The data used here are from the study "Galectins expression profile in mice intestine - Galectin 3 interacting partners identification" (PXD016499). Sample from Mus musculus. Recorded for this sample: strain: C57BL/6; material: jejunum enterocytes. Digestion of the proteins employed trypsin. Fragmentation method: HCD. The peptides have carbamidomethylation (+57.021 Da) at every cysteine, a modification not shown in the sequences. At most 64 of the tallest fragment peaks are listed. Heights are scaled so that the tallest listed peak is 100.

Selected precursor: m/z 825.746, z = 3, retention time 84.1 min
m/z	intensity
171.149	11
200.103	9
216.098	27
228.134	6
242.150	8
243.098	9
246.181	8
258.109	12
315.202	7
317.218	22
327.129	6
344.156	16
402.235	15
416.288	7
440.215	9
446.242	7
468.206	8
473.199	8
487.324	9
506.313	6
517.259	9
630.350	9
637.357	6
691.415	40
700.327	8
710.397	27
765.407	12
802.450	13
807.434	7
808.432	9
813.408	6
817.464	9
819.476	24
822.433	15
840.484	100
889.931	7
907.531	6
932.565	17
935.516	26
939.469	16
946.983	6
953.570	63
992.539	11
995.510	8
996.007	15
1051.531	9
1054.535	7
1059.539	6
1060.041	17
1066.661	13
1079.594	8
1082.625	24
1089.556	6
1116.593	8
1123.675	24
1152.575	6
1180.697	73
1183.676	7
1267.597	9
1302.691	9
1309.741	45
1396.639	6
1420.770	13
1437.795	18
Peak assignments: 171.149 = a2; 228.134 = internal GIG; 242.150 = internal AVA; 246.181 = y2; 317.218 = y3; 416.288 = y4; 446.242 = internal LQGF; 487.324 = y5; 506.313 = b5; 637.357 = b6; 691.415 = y7; 765.407 = b7; 802.450 = y8-NH3; 819.476 = y8; 822.433 = b8; 932.565 = y9; 935.516 = b9; 992.539 = b10; 1079.594 = y10; 1152.575 = b11; 1267.597 = b12; 1396.639 = b13
Possible identities: {"VVGIHMQGIGCDEM[Oxidation]LQGFAVAVK": "99%"}
PTMs: oxidation on M14
Intensity explained: 28%
Bond coverage: 16 of 22
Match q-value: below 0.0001
Source protein: Glutathione reductase, mitochondrial (Gsr, P47791)
Position in protein: 452-474